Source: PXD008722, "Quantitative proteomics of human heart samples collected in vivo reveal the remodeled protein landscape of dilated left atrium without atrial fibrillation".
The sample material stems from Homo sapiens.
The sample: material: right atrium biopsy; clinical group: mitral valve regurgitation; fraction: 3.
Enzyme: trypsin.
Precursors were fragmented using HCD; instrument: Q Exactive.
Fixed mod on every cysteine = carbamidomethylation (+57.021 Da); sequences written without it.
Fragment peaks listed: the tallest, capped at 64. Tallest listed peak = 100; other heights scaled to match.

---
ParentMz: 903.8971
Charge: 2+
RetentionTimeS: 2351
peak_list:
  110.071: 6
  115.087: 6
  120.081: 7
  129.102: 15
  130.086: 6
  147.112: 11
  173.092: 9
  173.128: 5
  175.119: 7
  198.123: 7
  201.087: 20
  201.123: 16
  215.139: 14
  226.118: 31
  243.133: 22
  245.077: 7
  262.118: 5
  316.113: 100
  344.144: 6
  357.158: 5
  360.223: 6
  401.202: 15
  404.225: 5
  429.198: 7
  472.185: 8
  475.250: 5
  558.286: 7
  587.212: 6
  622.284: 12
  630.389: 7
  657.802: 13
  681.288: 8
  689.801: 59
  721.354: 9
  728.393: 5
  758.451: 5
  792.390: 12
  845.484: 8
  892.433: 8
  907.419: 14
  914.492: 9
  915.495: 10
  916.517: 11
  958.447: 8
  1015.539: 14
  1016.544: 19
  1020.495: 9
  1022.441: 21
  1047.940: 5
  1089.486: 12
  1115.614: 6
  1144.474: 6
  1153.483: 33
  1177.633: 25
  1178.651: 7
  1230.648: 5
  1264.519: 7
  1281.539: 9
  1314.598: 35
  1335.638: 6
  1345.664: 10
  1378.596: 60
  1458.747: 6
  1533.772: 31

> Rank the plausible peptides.
- AEDLPQMDDAVM(ox)DNVK (very strong)

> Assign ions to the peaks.
147.11 (y1); 360.22 (y3); 475.25 (y4); 622.28 (y5); 721.35 (y6); 792.39 (y7); 907.42 (y8); 1022.44 (y9); 1153.48 (y10); 1281.54 (y11); 1378.60 (y12); 689.80 (y12 2+); 201.09 (b2); 316.11 (b3); 429.20 (b4); 129.10 (y1-H2O); 130.09 (y1-NH3); 558.29 (y5-CH4SO); 728.39 (y7-CH4SO); 958.45 (y9-CH4SO); 1089.49 (y10-CH4SO); 1264.52 (y11-NH3); 1314.60 (y12-CH4SO); 657.80 (y12-CH4SO 2+); 681.29 (y12-NH3 2+); 173.09 (a2); 401.20 (a4); 198.12 (internal-PQ-CO); 226.12 (internal-PQ); 245.08 (internal-ED); 357.16 (internal-PQM); 472.19 (internal-PQMD); 587.21 (internal-PQMDD)

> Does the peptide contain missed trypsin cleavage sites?
It has none.

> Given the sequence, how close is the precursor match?
The deviation from the calculated m/z of 903.8979 is -0.8 ppm.